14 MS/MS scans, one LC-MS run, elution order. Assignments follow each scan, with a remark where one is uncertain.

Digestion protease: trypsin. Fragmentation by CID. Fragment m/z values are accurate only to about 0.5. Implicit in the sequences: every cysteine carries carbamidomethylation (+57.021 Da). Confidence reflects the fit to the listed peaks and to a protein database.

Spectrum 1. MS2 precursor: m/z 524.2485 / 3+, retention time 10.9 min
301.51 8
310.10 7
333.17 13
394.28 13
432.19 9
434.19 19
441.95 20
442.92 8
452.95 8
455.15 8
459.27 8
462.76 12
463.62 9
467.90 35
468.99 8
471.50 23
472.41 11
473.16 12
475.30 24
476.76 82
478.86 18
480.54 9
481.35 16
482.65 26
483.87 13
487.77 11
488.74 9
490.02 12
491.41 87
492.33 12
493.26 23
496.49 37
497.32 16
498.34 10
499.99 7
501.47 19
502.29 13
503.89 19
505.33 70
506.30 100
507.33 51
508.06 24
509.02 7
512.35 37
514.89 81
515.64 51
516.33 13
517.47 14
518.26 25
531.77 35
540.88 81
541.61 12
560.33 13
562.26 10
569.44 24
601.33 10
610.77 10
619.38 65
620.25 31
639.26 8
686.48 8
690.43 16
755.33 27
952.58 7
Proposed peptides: {"AGGGGHTGATGGAGAGTGTR": "very likely, 90%"}
Calculated monoisotopic mass: 1569.7244 Da; Matched intensity: 41%; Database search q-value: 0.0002; Observed mass: 1569.724 Da
Fragment annotation:
- 310.10: y7++
- 333.17: y3
- 434.19: y4
- 467.90: b13-H2O++
- 476.76: b13++
- 491.41: y5
- 492.33: y5 M+1
- 496.49: b14-H2O++
- 505.33: b14++
- 517.47: y13++
- 540.88: b15++
- 562.26: y6
- 569.44: b16++
- 601.33: y7-H2O
- 619.38: y7
- 620.25: y7 M+1
- 639.26: b18-H2O++
- 690.43: y8
- 952.58: b13

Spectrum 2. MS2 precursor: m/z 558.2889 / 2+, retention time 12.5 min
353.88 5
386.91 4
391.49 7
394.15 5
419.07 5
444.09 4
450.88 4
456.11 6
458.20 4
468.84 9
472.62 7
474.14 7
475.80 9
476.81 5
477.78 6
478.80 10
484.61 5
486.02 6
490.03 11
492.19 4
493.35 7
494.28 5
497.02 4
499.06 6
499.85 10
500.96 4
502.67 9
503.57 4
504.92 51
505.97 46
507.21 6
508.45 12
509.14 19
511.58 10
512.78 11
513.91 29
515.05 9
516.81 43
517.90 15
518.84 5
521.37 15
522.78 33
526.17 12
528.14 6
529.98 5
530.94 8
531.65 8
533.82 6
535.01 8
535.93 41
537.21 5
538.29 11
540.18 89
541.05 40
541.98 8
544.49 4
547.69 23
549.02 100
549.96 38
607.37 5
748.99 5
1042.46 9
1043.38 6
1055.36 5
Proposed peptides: no confident match
Observed mass: 1114.563 Da

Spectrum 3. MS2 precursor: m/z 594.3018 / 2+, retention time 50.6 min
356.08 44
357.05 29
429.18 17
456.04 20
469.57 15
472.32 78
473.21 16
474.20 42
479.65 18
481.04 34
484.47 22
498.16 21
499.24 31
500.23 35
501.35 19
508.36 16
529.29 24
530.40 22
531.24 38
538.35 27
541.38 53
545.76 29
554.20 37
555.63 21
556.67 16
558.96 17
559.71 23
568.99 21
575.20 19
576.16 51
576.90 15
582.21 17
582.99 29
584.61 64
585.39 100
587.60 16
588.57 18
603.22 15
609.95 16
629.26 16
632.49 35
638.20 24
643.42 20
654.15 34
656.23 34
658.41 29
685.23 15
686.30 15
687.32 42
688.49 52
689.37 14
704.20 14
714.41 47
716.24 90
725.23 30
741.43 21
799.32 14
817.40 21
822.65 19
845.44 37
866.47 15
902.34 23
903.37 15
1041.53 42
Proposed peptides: {"GDLGMEIPVEK": "near certain, 98%"}
Calculated monoisotopic mass: 1186.5904 Da; Matched intensity: 23%; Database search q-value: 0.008; Observed mass: 1186.589 Da
Fragment annotation:
- 472.32: y4
- 473.21: y4 M+1
- 474.20: b5
- 508.36: y9++
- 603.22: b6
- 714.41: y6
- 716.24: b7
- 845.44: y7
- 902.34: y8
- 903.37: y8 M+1
- 1041.53: b10

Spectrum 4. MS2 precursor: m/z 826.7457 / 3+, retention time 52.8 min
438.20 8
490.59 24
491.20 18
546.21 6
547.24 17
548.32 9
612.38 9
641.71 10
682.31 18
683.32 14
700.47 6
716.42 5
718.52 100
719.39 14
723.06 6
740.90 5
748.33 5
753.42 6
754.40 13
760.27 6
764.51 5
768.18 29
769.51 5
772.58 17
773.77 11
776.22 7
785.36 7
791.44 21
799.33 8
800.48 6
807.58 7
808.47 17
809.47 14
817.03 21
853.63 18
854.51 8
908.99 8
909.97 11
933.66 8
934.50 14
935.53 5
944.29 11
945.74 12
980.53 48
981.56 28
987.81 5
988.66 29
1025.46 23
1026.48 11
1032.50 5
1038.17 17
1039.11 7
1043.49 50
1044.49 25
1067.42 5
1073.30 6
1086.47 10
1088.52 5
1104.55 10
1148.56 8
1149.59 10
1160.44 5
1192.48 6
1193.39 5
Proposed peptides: {"TVEAIEETAVPAASEPEAAPAAEPK": "very likely, 90%"}
Calculated monoisotopic mass: 2477.2173 Da; Matched intensity: 41%; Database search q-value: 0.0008; Observed mass: 2477.215 Da
Fragment annotation:
- 612.38: y6
- 641.71: b13++
- 683.32: y7
- 718.52: y15++
- 740.90: b15-H2O++
- 754.40: y8
- 768.18: y16++
- 980.53: y10
- 981.56: y10 M+1
- 1025.46: b10-H2O
- 1026.48: b10-H2O M+1
- 1043.49: b10
- 1044.49: b10 M+1

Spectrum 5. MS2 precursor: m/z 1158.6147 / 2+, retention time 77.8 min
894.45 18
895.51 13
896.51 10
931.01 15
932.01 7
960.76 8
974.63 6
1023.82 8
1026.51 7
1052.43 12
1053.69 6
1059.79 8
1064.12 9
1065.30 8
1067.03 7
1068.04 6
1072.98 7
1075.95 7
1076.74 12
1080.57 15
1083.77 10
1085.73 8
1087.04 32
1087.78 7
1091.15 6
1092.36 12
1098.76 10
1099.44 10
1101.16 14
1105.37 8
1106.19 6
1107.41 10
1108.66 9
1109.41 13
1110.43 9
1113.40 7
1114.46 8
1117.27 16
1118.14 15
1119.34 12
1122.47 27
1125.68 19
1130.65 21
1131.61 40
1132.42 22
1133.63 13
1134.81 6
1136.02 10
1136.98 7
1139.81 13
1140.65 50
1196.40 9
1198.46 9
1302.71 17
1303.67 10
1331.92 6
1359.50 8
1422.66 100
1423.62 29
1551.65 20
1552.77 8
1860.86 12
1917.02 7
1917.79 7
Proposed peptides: {"GVLVSPVLEPGATTVDAYFPAGR": "very likely, 90%"}
Calculated monoisotopic mass: 2315.2161 Da; Matched intensity: 27%; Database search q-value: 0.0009; Observed mass: 2315.215 Da
Fragment annotation:
- 894.45: b9
- 895.51: b9 M+1
- 931.01: y18++
- 1080.57: y21++
- 1422.66: y14
- 1423.62: y14 M+1
- 1551.65: y15
- 1552.77: y15 M+1
- 1860.86: y18
- 1917.02: b19

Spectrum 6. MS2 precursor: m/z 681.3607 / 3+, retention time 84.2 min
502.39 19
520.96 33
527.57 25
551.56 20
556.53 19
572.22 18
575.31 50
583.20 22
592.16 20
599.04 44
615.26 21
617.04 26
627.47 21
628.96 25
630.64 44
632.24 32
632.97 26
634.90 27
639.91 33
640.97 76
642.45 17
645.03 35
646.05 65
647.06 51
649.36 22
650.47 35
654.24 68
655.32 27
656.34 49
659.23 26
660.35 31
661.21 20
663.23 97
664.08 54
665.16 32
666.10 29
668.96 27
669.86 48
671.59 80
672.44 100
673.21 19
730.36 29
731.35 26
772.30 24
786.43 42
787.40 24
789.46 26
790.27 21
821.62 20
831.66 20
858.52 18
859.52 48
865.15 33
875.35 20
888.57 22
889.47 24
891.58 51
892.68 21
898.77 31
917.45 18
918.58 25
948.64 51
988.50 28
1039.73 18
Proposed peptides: {"VFSPNDAPLLEEDLEILK": "near certain, 99%"}
Calculated monoisotopic mass: 2041.0619 Da; Matched intensity: 15%; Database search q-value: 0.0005; Observed mass: 2041.060 Da
Fragment annotation:
- 502.39: y4
- 551.56: y9++
- 615.26: y5
- 656.34: y11++
- 660.35: b6
- 730.36: y6
- 859.52: y7
- 898.77: y16++
- 948.64: b17++
- 988.50: y8

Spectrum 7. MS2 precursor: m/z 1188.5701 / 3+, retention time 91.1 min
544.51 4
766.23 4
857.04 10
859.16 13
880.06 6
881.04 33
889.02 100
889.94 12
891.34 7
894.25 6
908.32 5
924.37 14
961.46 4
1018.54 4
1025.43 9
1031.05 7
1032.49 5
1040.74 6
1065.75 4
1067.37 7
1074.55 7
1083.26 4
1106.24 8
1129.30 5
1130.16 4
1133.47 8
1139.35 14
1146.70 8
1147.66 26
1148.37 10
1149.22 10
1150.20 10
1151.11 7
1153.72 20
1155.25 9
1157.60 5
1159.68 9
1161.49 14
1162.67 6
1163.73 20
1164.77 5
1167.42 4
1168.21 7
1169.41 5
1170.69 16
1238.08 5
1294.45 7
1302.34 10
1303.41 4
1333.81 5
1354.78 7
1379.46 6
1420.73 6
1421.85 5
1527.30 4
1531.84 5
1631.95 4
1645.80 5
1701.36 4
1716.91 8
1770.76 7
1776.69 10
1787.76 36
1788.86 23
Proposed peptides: {"AASAIESFALEQLEANAAPPEVSELTSADVM(ox)EEK": "very likely, 90%"}
Calculated monoisotopic mass: 3562.6873 Da; Matched intensity: 43%; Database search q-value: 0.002; Observed mass: 3562.688 Da
Fragment annotation:
- 766.23: y6
- 859.16: b17++
- 881.04: b26+++
- 889.02: y16++
- 924.37: y8
- 961.46: b10
- 1025.43: y9
- 1149.22: b23++
- 1302.34: y24++
- 1531.84: b15
- 1645.80: b16
- 1716.91: b17
- 1776.69: y16
- 1787.76: b18
- 1788.86: b18 M+1

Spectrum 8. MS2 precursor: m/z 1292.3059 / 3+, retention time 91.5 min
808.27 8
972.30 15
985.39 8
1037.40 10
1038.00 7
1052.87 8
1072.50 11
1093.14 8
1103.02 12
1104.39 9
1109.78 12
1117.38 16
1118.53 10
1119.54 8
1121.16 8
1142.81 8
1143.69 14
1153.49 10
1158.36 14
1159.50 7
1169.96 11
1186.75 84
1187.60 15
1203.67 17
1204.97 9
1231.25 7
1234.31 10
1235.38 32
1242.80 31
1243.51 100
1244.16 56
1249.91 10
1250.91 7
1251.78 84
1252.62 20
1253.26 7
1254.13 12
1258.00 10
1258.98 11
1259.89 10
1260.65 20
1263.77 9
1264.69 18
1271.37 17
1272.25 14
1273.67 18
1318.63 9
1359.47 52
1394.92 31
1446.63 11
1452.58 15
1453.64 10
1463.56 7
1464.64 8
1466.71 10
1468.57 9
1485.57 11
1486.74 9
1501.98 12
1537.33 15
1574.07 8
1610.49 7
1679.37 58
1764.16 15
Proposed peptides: {"(pyro)-QAPAPAPSVAVDAPTFSPNPESSNIQDPEVDALAVYVK": "very likely, 90%"}
Calculated monoisotopic mass: 3873.8949 Da; Matched intensity: 28%; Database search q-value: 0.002; Observed mass: 3873.896 Da
Fragment annotation:
- 972.30: b11
- 1037.40: y19++
- 1142.81: y21++
- 1158.36: b13 or b24++
- 1186.75: y22++
- 1203.67: y11
- 1318.63: y12
- 1359.47: y25++
- 1394.92: y26++
- 1446.63: y13
- 1452.58: y27++
- 1485.57: b16-H2O
- 1486.74: b16-H2O M+1
- 1501.98: y28++
- 1537.33: y29++

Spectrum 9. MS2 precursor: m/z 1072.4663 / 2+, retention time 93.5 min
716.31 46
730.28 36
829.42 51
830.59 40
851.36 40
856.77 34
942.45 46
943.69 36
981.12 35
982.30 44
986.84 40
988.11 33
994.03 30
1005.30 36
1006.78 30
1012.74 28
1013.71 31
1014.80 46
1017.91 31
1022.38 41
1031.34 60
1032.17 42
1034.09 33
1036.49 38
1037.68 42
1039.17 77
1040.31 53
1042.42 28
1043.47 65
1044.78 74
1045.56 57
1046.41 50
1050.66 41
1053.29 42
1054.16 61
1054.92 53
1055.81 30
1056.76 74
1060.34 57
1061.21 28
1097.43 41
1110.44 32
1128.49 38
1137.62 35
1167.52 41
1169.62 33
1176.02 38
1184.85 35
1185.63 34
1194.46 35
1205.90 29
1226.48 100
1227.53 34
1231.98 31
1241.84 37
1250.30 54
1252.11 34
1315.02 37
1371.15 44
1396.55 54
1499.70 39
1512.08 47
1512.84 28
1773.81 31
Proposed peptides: {"SGLIDDM(ox)GIEDMMMEALEK": "very likely, 90%"}
Calculated monoisotopic mass: 2142.9193 Da; Matched intensity: 14%; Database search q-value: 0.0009; Observed mass: 2142.918 Da
Fragment annotation:
- 730.28: b7-H2O
- 851.36: y7
- 982.30: y8
- 1097.43: y9
- 1226.48: y10
- 1227.53: y10 M+1
- 1396.55: y12
- 1773.81: y15

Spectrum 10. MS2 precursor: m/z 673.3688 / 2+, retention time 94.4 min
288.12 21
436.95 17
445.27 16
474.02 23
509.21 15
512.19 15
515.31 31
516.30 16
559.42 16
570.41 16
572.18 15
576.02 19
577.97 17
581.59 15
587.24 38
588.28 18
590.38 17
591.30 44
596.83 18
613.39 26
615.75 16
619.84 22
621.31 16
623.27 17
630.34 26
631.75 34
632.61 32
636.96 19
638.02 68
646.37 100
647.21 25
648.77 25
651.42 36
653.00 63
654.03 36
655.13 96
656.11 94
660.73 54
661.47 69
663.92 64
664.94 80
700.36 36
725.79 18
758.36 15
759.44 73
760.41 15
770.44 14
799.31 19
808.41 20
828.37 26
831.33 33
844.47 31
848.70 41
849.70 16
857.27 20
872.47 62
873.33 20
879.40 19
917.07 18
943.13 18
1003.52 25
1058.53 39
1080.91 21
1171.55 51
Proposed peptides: {"DNLMILMNLLR": "very likely, 95%"}
Calculated monoisotopic mass: 1344.7258 Da; Matched intensity: 30%; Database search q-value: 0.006; Observed mass: 1344.723 Da
Fragment annotation:
- 288.12: y2
- 436.95: y7++
- 515.31: y4
- 587.24: b5
- 588.28: b5 M+1
- 615.75: y10++
- 646.37: y5
- 647.21: y5 M+1
- 700.36: b6
- 759.44: y6
- 760.41: y6 M+1
- 831.33: b7
- 872.47: y7
- 873.33: y7 M+1
- 1003.52: y8
- 1058.53: b9
- 1171.55: b10

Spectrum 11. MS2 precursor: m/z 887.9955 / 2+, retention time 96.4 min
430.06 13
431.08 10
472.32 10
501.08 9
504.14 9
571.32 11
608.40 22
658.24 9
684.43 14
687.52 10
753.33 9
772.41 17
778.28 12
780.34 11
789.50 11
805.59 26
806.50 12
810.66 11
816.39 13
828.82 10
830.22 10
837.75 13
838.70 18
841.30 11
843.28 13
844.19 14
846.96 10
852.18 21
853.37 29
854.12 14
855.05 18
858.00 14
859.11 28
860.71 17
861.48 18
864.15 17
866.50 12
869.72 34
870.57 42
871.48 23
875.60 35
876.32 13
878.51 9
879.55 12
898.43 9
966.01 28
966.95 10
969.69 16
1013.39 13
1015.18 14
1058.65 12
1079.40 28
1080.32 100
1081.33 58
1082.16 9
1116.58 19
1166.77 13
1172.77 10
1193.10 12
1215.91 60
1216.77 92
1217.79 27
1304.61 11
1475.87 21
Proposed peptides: {"WIGNSTFADVLVILAR": "very likely, 90%"}
Calculated monoisotopic mass: 1773.9778 Da; Matched intensity: 10%; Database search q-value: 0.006; Observed mass: 1773.976 Da
Fragment annotation:
- 472.32: y4
- 571.32: y5
- 684.43: y6
- 789.50: b7-NH3
- 898.43: y8
- 969.69: y9
- 1116.58: y10
- 1304.61: y12
- 1475.87: y14

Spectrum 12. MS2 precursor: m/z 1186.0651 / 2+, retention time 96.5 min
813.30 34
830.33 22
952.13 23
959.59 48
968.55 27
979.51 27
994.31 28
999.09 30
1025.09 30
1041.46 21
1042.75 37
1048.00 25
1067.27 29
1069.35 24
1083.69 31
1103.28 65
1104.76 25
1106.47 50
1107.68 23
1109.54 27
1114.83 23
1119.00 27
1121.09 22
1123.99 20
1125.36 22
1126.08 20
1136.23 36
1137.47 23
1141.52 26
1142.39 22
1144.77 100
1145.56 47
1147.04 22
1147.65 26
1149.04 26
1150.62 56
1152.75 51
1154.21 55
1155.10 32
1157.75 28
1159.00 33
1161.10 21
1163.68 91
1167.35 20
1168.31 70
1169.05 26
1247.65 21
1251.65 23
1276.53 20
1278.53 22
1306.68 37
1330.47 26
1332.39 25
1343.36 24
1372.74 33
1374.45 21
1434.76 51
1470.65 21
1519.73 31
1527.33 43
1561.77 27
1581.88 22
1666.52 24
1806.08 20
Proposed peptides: {"NALDFNDFGATVM(ox)DGVTELLGR": "very likely, 90%"}
Calculated monoisotopic mass: 2370.1162 Da; Matched intensity: 14%; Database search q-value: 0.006; Observed mass: 2370.116 Da
Fragment annotation:
- 959.59: y9
- 979.51: y18++
- 994.31: b9
- 1106.47: y10
- 1247.65: b12-H2O
- 1306.68: y12
- 1434.76: y14
- 1581.88: y15

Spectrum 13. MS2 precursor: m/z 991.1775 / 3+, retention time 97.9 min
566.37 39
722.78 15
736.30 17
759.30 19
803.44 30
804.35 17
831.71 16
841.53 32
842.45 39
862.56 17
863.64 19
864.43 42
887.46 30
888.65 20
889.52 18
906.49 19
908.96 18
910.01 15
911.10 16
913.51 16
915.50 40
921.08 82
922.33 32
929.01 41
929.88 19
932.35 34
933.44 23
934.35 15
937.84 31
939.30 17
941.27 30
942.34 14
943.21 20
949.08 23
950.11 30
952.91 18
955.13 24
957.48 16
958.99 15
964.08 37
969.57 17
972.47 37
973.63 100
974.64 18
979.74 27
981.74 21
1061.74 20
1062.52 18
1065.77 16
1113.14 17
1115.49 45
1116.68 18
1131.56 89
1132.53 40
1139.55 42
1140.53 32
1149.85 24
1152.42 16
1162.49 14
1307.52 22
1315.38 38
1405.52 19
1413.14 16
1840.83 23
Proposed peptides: {"VSQLLSDVADSSPDLEALPQGLSM(ox)LLEK": "very likely, 90%"}
Calculated monoisotopic mass: 2970.5107 Da; Matched intensity: 37%; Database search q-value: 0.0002; Observed mass: 2970.511 Da
Fragment annotation:
- 566.37: y10++
- 722.78: y13++
- 736.30: y6
- 842.45: b8
- 864.43: b17++
- 906.49: y8
- 913.51: b9
- 921.08: b18++
- 929.01: y17++
- 969.57: b19++
- 972.47: y18++
- 1065.77: y20++
- 1115.49: b11 or y21++
- 1131.56: y10
- 1132.53: y10 M+1
- 1162.49: b23++
- 1315.38: y12
- 1413.14: b27++
- 1840.83: b18

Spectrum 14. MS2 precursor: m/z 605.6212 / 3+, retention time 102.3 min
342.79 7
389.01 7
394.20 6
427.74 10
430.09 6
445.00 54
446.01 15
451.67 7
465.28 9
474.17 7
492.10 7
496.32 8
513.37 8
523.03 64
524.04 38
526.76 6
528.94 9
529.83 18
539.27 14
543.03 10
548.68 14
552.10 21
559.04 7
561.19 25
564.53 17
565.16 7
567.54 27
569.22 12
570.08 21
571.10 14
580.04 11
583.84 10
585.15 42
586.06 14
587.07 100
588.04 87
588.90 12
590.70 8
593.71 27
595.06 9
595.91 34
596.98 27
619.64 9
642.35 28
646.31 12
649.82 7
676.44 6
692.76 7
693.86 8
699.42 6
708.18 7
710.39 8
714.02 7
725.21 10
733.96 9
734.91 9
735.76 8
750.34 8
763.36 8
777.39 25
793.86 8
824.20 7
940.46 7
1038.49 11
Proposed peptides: {"EDADFFVDVMDIALSK": "very likely, 90%"}
Calculated monoisotopic mass: 1813.8444 Da; Matched intensity: 15%; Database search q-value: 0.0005; Observed mass: 1813.842 Da
Fragment annotation:
- 496.32: y9++
- 513.37: y5-H2O
- 585.15: b10++
- 619.64: y11++
- 646.31: y6
- 699.42: b12++
- 725.21: b6
- 734.91: b13++
- 750.34: y13++
- 777.39: y7
- 824.20: b7
- 1038.49: b9